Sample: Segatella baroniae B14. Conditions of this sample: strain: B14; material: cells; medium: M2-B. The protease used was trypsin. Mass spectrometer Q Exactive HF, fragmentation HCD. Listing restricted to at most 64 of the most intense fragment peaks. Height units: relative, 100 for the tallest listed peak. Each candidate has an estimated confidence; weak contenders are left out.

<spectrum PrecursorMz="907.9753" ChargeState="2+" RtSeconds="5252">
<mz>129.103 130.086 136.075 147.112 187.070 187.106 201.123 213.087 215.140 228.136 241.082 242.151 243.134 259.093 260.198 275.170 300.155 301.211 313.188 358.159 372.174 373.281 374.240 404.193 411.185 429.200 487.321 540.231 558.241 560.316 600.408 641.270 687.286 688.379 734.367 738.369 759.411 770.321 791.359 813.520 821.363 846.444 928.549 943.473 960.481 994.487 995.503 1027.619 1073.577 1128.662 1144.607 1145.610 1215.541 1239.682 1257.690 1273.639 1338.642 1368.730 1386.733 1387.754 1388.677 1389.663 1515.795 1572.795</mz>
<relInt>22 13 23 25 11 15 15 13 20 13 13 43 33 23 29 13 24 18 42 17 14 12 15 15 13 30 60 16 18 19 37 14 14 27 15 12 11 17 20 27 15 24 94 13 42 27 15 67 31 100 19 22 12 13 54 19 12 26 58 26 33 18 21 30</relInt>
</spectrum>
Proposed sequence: ADLEEETVDNVINILK
Probability: 99%
Modifications: none
Neutral mass: 1813.936 Da
Order not fixed by the main ion series: A1-D2, N10-V11
Assignments: y1 147.112 | y2 260.198 | y3 373.281 | y4 487.321 | y5 600.408 | y7 813.520 | y8 928.549 | y9 1027.619 | y10 1128.662 | y11 1257.690 | y12 1386.733 | y13 1515.795 | b2 187.070 | b3 300.155 | b4 429.200 | b5 558.241 | b6 687.286 | b11 1215.541 | y1-H2O 129.103 | y1-NH3 130.086 | y11-H2O 1239.682 | y12-H2O 1368.730 | b4-H2O 411.185 | b5-H2O 540.231 | b7-H2O 770.321 | TV internal 201.123 | LE-CO internal 215.140 | IN internal 228.136 | EE-H2O internal 241.082 | LE internal 243.134 | EE internal 259.093 | DLE internal 358.159 | LEE internal 372.174